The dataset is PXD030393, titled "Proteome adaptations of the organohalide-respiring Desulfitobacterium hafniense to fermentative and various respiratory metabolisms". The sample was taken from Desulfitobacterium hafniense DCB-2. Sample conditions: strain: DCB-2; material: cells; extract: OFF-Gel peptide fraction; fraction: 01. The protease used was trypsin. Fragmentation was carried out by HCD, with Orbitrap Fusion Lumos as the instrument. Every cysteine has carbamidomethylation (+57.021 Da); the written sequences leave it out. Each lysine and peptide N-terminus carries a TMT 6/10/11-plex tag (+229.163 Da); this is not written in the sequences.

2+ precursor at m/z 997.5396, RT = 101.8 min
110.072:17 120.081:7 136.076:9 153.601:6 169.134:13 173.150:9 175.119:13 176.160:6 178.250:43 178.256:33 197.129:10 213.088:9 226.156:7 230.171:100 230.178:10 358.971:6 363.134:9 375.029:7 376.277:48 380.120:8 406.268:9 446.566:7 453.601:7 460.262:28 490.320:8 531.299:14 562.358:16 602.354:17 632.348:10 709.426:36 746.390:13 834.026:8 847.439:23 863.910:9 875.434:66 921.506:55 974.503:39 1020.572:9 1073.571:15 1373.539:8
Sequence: TEATNEVVPDFWK - confident, 99%
Mods: only the fixed ones | Precursor error: +4.2 ppm | Explained intensity: 67% | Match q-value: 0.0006 | Source protein: Electron-transferring-flavoprotein dehydrogenase (Dhaf_2774, B8FX79) | Location: 50-62 | Protein's organism: Desulfitobacterium hafniense | Precursor neutral mass: 1993.065 Da | Specificity: one end was not made by the enzyme | Order taken from the database: T1-E2, P9-D10
Explained peaks:
- 376.277: y_1 +K
- 562.358: y_2 +W
- 709.426: y_3 +F
- 921.506: y_5 +PD
- 1020.572: y_6 +V
- 460.262: b_2 +TE
- 531.299: b_3 +A
- 632.348: b_4 +T
- 746.390: b_5 +N
- 875.434: b_6 +E
- 974.503: b_7 +V
- 1073.571: b_8 +V
- 847.439: a_6
- 169.134: internal VP-CO
- 197.129: internal VP
- 213.088: internal PD
- 120.081: imm. F
- 230.171: tag ion